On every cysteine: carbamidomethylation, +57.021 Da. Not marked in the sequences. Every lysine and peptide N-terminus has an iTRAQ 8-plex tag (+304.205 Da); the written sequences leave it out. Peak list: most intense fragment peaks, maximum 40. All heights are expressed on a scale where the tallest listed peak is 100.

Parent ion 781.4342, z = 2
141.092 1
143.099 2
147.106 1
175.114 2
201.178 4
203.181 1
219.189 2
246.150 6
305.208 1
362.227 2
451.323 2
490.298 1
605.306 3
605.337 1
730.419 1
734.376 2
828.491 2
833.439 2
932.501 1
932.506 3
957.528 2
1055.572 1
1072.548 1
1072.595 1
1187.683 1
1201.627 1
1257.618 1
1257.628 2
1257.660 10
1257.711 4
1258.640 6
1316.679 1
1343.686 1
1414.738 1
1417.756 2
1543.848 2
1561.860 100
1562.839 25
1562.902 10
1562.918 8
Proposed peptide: GQDEVVAAIEAR
Confidence: 0.90
Calculated monoisotopic mass: 1560.8414 Da
Precursor mass error: +7.9 ppm
Share of listed intensity explained: 7%
Bond coverage: 7 of 11
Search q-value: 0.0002
Taxon: Arachis hypogaea
Measured neutral mass: 1560.854 Da
Assigned peaks: 828.49: y8; 957.53: y9; 1072.55: y10; 362.23: b1; 490.30: b2; 734.38: b4; 833.44: b5; 932.50: b6; 1316.68: b10

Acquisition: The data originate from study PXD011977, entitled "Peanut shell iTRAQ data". Sample from Arachis hypogaea. Sample details: run type: fraction series; material: shell; extract: high-pH reversed-phase peptide fraction; itraq channels: mixed treatment conditions. Protease: trypsin. The experiment used TripleTOF 5600 as its mass spectrometer.